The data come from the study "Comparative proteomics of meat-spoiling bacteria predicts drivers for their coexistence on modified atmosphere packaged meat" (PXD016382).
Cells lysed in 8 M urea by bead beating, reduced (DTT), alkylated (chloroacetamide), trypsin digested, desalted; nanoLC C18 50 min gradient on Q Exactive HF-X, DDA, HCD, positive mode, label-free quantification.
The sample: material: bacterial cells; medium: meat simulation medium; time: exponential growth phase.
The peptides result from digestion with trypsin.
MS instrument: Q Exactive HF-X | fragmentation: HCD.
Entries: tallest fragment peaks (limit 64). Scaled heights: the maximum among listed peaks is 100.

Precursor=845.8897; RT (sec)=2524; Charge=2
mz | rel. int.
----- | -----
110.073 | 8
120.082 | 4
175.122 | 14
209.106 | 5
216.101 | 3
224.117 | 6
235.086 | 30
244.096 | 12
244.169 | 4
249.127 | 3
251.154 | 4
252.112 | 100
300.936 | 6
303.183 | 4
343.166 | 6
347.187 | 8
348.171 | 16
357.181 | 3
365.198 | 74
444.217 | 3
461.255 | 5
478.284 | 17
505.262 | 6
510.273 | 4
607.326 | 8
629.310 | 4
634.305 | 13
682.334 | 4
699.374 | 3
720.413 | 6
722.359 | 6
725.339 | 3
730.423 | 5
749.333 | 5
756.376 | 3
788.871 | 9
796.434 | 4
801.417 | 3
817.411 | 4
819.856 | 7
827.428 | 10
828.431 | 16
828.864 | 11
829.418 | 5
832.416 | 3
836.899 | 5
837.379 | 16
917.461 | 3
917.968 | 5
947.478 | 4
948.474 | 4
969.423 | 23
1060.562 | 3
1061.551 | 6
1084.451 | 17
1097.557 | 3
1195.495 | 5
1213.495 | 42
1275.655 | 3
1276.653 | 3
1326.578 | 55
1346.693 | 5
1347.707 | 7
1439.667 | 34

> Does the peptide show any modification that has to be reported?
No reportable modification.

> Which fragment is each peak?
y1 +R at 175.12, y3 +GA at 303.18, y5 +AM at 505.26, y6 +E at 634.31, y7 +D at 749.33, y9 +GY at 969.42, y10 +D at 1084.45, y11 +E at 1213.50, y12 +I at 1326.58, y13 +L at 1439.67, y14^2 +H at 788.87, b2 +NH at 252.11, b3 +L at 365.20, b4 +I at 478.28, b5 +E at 607.33, b6 +D at 722.36, b2-NH3 at 235.09, b3-H2O at 347.19, b3-NH3 at 348.17, b4-NH3 at 461.26, a2 at 224.12, prec-NH3^2 at 837.38, int. HL at 251.15, Imm-H at 110.07

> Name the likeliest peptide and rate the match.
NHLIEDGYDEAMGAR, probability 0.99

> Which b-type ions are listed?
b2, b3, b4, b5 and b6.